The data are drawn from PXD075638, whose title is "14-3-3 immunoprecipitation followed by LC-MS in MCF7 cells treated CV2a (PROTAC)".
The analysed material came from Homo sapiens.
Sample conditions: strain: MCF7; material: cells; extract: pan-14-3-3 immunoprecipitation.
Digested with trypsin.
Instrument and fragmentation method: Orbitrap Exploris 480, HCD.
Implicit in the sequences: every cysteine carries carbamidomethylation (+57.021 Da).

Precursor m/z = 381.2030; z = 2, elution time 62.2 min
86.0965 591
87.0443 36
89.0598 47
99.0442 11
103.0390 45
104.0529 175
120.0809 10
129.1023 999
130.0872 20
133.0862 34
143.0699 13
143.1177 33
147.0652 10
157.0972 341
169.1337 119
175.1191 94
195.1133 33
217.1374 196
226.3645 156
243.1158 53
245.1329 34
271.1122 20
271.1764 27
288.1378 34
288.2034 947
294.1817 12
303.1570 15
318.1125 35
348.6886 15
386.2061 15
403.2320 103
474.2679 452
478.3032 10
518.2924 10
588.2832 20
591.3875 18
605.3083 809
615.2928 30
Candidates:
- GVMGLER, probability 50%
Labelled peaks: 129.1023: a2; 605.3083: y5; 86.0965: Imm-L/I; 474.2679: y4; 157.0972: b2; 104.0529: Imm-M; 175.1191: y1; 288.1378: b3; 588.2832: y5-NH3; 303.1570: y5^2